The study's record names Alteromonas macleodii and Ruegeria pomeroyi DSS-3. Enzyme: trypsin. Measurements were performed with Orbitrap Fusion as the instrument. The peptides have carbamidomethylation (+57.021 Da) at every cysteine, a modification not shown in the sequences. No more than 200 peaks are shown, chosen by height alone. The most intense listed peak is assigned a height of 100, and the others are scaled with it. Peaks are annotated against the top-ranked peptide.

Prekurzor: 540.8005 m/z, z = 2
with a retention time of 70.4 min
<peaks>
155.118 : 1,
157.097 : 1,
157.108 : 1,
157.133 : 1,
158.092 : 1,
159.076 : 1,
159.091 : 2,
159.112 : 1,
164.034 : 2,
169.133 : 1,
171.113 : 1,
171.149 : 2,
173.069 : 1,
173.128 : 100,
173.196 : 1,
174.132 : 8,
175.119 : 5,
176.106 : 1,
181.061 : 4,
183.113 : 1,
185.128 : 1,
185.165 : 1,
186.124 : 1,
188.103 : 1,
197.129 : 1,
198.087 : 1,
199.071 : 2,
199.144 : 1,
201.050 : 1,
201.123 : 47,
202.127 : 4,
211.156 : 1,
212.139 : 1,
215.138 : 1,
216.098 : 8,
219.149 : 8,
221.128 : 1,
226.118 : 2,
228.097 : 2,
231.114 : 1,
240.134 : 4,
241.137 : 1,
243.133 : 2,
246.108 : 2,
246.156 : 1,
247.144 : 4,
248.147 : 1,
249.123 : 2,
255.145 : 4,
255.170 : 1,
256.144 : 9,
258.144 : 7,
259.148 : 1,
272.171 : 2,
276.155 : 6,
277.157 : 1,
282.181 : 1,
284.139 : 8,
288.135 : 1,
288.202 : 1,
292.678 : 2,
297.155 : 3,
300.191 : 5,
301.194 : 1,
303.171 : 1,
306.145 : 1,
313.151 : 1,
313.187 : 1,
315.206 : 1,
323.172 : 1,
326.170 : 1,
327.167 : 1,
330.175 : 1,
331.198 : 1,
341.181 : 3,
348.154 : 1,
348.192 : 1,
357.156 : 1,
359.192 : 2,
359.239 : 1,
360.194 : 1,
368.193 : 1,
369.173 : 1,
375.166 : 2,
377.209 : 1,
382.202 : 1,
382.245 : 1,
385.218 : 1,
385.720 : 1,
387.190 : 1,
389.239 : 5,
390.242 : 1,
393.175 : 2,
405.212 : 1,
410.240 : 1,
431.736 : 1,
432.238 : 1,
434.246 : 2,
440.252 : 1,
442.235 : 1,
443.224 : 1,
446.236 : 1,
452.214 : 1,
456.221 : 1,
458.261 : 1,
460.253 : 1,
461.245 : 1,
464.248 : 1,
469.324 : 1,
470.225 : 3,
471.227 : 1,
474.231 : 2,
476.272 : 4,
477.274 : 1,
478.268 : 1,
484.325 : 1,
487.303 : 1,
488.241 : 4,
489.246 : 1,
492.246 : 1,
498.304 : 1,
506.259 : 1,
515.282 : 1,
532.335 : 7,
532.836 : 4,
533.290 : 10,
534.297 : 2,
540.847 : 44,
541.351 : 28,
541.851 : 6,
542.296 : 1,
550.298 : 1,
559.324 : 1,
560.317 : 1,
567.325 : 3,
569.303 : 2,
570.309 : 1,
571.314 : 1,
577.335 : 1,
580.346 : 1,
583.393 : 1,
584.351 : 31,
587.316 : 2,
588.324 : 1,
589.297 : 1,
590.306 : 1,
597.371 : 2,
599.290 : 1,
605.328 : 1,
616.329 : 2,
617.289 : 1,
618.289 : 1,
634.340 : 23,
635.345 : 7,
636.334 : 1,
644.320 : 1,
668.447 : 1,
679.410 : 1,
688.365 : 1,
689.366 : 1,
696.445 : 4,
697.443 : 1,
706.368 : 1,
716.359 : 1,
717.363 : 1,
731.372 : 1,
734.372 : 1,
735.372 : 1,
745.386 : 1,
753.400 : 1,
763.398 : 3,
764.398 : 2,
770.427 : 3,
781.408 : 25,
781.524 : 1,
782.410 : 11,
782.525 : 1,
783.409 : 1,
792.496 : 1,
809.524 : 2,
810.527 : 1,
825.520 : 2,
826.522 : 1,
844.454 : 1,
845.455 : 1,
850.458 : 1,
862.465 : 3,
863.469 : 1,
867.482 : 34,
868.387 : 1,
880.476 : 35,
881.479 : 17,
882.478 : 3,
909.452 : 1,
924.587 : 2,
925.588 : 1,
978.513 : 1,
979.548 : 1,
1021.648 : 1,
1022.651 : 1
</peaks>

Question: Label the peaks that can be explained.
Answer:
y2 +EK: 276.155
y3 +L: 389.239
y4 +S: 476.272
y5 +G: 533.290
y6 +T: 634.340
y7 +F: 781.408
y8 +V: 880.476
y9 +V: 979.548
b2 +TV: 201.123
b3 +V: 300.191
b6 +FTG: 605.328
y2-18: 258.144
y4-18: 458.261
y5-18: 515.282
y6-18: 616.329
y7-18: 763.398
y7-18(2+): 382.202
y8-18: 862.465
y8-18(2+): 431.736
b2-18: 183.113
b3-18: 282.181
b6-18: 587.316
a2: 173.128
a6: 577.335
int. TG: 159.076
int. VV-28: 171.149
int. VV: 199.144
int. LE-28: 215.138
int. VF-28: 219.149
int. FT-28: 221.128
int. TGS-18: 228.097
int. FT-18: 231.114
int. LE: 243.133
int. TGS: 246.108
int. VF: 247.144
int. FT: 249.123
int. FTG-18: 288.135
int. FTG: 306.145
int. VFT: 348.192
int. TGSL: 359.192
int. FTGS: 393.175
int. VFTG: 405.212
a2 iso1: 174.132
b2 iso1: 202.127
int. VF iso1: 248.147
y2-18 iso1: 259.148
y2 iso1: 277.157
b3 iso1: 301.194
int. TGSL iso1: 360.194
y3 iso1: 390.242
y8-18(2+) iso1: 432.238
y4 iso1: 477.274
y5 iso1: 534.297
b6-18 iso1: 588.324
y6 iso1: 635.345
y7-18 iso1: 764.398
y7 iso1: 782.410
y7 iso2: 783.409
y8-18 iso1: 863.469
y8 iso1: 881.479
y8 iso2: 882.478

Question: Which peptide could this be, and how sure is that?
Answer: TVVFTGSLEK, probability 99%
Looks chimeric with: SQPWPQAIR/2 at m/z 541.79, with y1 175.119, b2 216.098, y2 288.202, b3 313.151, y3 359.239, y5 584.351, y6 770.427, y7 867.482